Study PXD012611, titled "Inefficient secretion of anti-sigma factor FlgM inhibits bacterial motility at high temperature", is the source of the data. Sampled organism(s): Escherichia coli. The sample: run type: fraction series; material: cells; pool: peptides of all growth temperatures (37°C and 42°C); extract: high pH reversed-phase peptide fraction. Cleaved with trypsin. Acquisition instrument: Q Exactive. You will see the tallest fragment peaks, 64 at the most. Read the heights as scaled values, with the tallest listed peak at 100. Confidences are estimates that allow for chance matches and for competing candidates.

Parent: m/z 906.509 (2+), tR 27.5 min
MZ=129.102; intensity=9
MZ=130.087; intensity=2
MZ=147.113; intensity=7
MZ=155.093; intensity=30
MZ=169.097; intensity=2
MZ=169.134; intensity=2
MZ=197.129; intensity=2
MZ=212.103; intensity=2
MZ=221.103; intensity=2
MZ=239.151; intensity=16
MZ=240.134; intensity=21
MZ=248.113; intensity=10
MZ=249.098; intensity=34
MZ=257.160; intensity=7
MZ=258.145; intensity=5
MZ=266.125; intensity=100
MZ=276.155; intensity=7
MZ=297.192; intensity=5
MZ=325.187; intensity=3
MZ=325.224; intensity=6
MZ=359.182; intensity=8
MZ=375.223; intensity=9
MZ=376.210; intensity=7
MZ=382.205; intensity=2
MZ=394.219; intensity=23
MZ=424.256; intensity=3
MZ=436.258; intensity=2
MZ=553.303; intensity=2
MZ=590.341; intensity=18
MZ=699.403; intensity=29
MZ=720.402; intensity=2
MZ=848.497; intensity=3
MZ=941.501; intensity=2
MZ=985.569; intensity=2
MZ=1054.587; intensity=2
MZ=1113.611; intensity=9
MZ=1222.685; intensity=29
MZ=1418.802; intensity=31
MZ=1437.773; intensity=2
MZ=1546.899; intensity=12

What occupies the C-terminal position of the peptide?
K = lysine.

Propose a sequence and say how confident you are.
#1 HQKPVPALNQPGGIVEK, 0.99

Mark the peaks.
129.102 (y(1)-H2O); 130.087 (y(1)-NH3); 147.113 (y(1)); 169.097 (int(PA)); 169.134 (int(PV-CO)); 197.129 (int(PV)); 212.103 (int(PGG)); 248.113 (b(2)-H2O); 249.098 (b(2)-NH3); 257.160 (int(QK)); 258.145 (y(2)-H2O); 266.125 (b(2)); 276.155 (y(2)); 325.187 (int(PGGI)); 325.224 (int(KPV)); 375.223 (y(3)); 376.210 (b(3)-H2O); 394.219 (b(3)); 424.256 (int(PGGIV)); 436.258 (b(8)++); 590.341 (b(5)); 699.403 (y(7)); 941.501 (y(9)); 985.569 (b(9)); 1054.587 (y(10)); 1113.611 (b(10)); 1222.685 (y(12)); 1418.802 (y(14)); 1546.899 (y(15))

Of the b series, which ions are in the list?
b2, b3, b5, b8, b9 and b10.

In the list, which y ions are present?
y1, y2, y3, y7, y9, y10, y12, y14 and y15.

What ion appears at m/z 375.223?
Peak at m/z 375.223, assigned y(3): the last 3 residues (VEK), charge 1+.